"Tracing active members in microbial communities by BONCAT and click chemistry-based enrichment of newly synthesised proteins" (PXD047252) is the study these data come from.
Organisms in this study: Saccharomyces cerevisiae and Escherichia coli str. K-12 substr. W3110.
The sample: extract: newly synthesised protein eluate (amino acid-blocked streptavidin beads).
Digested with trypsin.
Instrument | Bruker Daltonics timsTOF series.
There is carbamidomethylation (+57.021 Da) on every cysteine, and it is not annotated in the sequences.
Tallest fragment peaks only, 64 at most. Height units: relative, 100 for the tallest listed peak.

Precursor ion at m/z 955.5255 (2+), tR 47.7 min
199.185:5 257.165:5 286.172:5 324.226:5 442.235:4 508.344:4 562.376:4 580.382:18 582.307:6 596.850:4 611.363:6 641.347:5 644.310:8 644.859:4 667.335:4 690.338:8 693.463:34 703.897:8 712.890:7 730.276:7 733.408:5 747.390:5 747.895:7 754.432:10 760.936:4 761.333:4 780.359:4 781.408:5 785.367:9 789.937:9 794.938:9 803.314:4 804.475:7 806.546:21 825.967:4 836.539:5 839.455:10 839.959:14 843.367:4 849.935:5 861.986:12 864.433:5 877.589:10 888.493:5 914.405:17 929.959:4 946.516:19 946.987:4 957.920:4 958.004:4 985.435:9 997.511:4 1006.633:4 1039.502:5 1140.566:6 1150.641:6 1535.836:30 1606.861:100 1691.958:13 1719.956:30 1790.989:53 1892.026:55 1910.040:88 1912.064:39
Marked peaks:
y7	690.338
b3 +AGK	257.165
b6 +PLL	580.382
b7 +I	693.463
b8 +I	806.546
b9 +A	877.589
b10 +E	1006.633
b14(2+)	703.897
b15 +E	1535.836
b16 +A	1606.861
b17 +L	1719.956
b18 +A	1790.989
y3-H2O	286.172
b6-H2O	562.376
b16-H2O(2+)	794.938
a17	1691.958
parent-H2O(2+)	946.516
parent	1910.040
internal-PLL	324.226
Top hit: AGKPLLIIAEDVEGEALAT
Confidence: very high, 99%
PTMs: none; Molecular formula: C85H144N20O29; Theoretical neutral mass: 1909.0408 Da; Error: -2.3 ppm; Cleavages seen: 12 of 18; Organism: Escherichia coli; Cleavage: one end was not made by the enzyme